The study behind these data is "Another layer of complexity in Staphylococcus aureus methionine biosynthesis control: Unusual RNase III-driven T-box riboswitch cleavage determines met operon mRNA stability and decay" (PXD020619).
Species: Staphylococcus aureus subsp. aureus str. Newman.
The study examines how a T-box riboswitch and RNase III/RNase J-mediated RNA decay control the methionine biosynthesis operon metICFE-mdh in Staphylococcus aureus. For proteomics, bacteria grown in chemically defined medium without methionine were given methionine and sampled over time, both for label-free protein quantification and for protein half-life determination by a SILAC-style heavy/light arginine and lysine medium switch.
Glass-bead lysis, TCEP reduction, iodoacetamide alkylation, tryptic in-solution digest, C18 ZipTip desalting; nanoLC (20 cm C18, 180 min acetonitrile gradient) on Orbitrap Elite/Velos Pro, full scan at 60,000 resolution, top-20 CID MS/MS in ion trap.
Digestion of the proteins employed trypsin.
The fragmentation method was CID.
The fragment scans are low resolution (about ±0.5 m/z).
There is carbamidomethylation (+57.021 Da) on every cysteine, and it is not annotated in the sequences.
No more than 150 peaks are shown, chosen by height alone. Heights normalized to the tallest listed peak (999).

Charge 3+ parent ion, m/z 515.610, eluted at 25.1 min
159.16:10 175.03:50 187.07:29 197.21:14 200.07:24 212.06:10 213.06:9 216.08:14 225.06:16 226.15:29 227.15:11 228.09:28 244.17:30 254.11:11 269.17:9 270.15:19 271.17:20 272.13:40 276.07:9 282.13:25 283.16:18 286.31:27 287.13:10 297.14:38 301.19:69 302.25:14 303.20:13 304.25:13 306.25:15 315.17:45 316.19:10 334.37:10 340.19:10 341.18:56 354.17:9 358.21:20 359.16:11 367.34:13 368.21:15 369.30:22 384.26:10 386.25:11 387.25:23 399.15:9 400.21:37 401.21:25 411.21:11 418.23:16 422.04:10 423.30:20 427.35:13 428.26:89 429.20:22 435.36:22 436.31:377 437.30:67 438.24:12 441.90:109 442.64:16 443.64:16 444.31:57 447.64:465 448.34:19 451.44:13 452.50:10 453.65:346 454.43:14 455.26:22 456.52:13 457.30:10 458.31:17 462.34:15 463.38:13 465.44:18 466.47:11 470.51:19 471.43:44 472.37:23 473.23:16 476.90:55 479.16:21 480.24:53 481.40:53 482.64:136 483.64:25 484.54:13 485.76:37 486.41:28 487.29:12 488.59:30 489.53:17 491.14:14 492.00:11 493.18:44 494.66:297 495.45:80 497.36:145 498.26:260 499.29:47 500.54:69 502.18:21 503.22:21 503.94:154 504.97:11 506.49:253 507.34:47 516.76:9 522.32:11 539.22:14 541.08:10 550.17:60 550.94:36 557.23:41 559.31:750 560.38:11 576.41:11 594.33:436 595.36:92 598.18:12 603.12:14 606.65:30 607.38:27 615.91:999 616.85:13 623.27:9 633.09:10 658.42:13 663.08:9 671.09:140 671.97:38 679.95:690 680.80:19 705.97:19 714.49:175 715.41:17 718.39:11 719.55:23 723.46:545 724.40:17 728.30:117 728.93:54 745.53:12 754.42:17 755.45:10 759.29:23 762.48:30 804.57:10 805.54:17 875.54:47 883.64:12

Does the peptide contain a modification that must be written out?
Yes. Modification list: a heavy SILAC label on K13 and a heavy SILAC label on R15.

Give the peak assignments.
282.13 y2
444.31 y9^2
494.66 y10^2
559.31 y11^2
615.91 y12^2
679.95 y13^2
453.65 y13^3
723.46 y14^2
482.64 y14^3
187.07 b2
315.17 b3
428.26 b4
557.23 b5
671.09 y13-H2O^2
714.49 y14-H2O^2
429.20 b4 M+1

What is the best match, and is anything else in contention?
VSQLETNSGGPGK[+8.0142]PR[+10.0083]
Probability correct: 0.99

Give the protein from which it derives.
Poly(ribitol-phosphate) beta-N-acetylglucosaminyltransferase TarS (tarS, A0A0H3JPC6), residues 62 to 76.

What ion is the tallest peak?
m/z 615.91 is assigned as y12^2, that is, the last 12 residues (LETNSGGPGKPR), charge 2+.